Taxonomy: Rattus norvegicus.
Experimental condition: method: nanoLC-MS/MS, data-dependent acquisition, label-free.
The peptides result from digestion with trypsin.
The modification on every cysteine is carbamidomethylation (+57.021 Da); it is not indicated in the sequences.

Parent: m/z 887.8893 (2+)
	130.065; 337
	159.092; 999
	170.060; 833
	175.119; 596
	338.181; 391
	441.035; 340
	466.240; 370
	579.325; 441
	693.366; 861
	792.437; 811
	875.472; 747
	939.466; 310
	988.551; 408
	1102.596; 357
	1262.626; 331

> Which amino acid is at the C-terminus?
Arginine, R.

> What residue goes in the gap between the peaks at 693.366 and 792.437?
Delta = 99.071; match: valine (V) (residue mass 99.068).

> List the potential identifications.
WDM[Oxidation]CNLM[Oxidation]VNLQYR
Probability correct: 0.99

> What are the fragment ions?
y1	175.119
y2	338.181
y3	466.240
y4	579.325
y5	693.366
y6	792.437
y7	939.466
y7-CH4SO	875.472
y8-CH4SO	988.551
y9-CH4SO	1102.596
y10-CH4SO	1262.626
immonium W	159.092

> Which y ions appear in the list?
y1, y2, y3, y4, y5, y6 and y7.

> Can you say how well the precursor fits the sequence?
Calculated m/z: 887.8891; error: +0.2 ppm.

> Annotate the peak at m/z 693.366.
mz=693.366; ion=y5; description=the last 5 residues (NLQYR), charge 1+

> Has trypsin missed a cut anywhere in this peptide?
None were missed.